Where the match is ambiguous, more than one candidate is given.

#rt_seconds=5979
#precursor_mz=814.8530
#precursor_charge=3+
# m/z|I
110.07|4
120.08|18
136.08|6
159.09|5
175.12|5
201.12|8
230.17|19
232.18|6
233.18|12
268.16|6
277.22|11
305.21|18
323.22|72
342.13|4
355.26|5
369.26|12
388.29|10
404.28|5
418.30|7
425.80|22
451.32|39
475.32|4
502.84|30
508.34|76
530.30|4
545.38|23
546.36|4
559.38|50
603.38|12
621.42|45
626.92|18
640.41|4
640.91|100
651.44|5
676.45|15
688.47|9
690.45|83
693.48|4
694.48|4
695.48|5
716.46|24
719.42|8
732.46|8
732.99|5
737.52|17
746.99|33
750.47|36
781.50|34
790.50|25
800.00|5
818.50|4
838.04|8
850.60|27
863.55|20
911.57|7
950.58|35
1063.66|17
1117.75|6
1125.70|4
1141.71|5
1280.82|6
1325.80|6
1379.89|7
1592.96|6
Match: [TMTpro]-K[TMTpro]IPGIYVLSLEIGK[TMTpro]
Assignment confidence: 0.99
Lower-ranked matches: none
Elemental formula: C97[13C]21H199N19[15N]6O28
Calculated mass: 2441.5443 Da
Precursor error: -2.9 ppm
Explained intensity: 70%
Bonds covered: 12 of 13
Protein: Palmitoyl-protein thioesterase 1 (PPT1, P50897)
Location: 61-74
Observed mass: 2441.537 Da
Order not shown by the fragments: P3-G4
Peaks accounted for:
136.08	immonium Y
201.12	internal LS
268.16	internal IPG
305.21	cleaved tag
369.26	b_1^2
425.80	b_2^2
451.32	y_1
502.84	b_4^2
508.34	y_2
530.30	internal PGIYV
559.38	b_5^2
621.42	y_3
640.91	b_6^2
690.45	b_7^2
732.46	y_4-H2O
737.52	b_1
746.99	b_8^2
750.47	y_4
781.50	b_9-H2O^2
790.50	b_9^2
838.04	b_10-H2O^2
850.60	b_2
863.55	y_5
911.57	b_11^2
950.58	y_6
1063.66	y_7
1117.75	b_5
1280.82	b_6
1325.80	y_9
1379.89	b_7
1592.96	y_12

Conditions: The sample analysed here came from Homo sapiens. The proteins underwent trypsin digestion. Measured on Orbitrap Exploris 480 (HCD).